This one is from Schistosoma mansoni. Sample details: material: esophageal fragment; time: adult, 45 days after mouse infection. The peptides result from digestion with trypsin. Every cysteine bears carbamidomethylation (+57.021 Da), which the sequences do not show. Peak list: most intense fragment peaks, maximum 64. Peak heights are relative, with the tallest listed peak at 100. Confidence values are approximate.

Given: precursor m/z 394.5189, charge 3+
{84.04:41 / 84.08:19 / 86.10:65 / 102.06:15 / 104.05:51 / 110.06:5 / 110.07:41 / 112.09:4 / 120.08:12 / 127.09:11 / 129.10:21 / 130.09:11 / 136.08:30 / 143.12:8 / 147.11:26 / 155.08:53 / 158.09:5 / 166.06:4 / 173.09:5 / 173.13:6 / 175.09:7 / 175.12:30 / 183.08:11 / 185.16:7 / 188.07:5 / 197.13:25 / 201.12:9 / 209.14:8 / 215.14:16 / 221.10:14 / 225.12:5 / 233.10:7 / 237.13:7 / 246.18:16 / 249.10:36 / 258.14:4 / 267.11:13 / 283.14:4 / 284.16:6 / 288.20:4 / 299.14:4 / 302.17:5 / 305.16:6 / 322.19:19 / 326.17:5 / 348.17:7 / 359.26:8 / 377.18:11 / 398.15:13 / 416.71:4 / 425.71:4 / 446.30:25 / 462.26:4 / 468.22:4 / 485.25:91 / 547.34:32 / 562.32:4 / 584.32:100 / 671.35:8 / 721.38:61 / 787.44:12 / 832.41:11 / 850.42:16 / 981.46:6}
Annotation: 175.12 [y1+ +R], 322.19 [y2+ +F], 485.25 [y3+ +Y], 584.32 [y4+ +V], 721.38 [y5+ +H], 850.42 [y6+ +E], 425.71 [y6++], 981.46 [y7+ +M], 158.09 [y1-NH3+], 305.16 [y2-NH3+], 468.22 [y3-NH3+], 832.41 [y6-H2O+], 416.71 [y6-H2O++], 183.08 [b2-H2O+], 102.06 [a1+], 173.09 [a2+], 209.14 [internal-HV-CO], 237.13 [internal-HV], 249.10 [internal-EH-H2O], 267.11 [internal-EH], 398.15 [internal-MEH], 84.04 [immonium E-H2O], 104.05 [immonium M], 110.07 [immonium H], 112.09 [immonium R-NH3], 120.08 [immonium F], 136.08 [immonium Y]
Assignment: EAMEHVYFR - confident, 99%
Modifications: none
Molecular formula: C53H76N14O15S
Calculated mass: 1180.5335 Da
Error: +1.1 ppm
Matched intensity: 57%
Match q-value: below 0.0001
Taxon: Schistosoma mansoni
Observed mass: 1180.535 Da
Stretches of unproven order: E1-A2